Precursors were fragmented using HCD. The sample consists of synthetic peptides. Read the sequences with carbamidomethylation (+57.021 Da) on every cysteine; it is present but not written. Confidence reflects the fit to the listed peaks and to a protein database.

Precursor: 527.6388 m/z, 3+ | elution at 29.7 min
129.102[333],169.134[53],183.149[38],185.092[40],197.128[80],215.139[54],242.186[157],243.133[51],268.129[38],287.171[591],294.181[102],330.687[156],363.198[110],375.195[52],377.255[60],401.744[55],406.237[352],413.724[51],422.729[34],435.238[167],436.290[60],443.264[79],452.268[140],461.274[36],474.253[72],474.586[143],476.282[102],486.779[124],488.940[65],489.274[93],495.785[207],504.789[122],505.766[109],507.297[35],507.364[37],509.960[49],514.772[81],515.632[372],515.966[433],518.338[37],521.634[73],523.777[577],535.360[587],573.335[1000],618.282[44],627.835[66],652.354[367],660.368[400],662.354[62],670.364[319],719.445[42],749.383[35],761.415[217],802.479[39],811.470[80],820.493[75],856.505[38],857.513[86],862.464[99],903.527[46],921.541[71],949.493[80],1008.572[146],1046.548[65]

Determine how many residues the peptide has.
Peptide length = 15 residues.

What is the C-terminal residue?
R, arginine.

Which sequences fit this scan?
KIPPVPSTTSPISTR
Confidence in the match: 0.99
Alternatives: none close

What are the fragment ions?
169.134 internal-PV-CO, 185.092 internal-PS, 197.128 internal-PV, 242.186 b2+, 287.171 y5++, 294.181 internal-PPV, 330.687 y6++, 363.198 y3+, 401.744 b8-H2O++, 422.729 y8-H2O++, 436.290 b4+, 452.268 b9-H2O++, 461.274 b9++, 476.282 y4+, 495.785 b10-H2O++, 504.789 b10++, 507.364 a5+, 514.772 y10-H2O++, 518.338 b5-NH3+, 521.634 precursor-H2O+++, 523.777 y10++, 535.360 b5+, 573.335 y5+, 660.368 y6+, 670.364 y13++, 719.445 b7+, 761.415 y7+, 802.479 b8-H2O+, 820.493 b8+, 862.464 y8+, 903.527 b9-H2O+, 921.541 b9+, 949.493 y9+, 1008.572 b10+, 1046.548 y10+

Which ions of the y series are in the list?
y3, y4, y5, y6, y7, y8, y9, y10 and y13.

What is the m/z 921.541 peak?
The ion at m/z 921.541 is b9+, corresponding to the first 9 residues (KIPPVPSTT), charge 1+.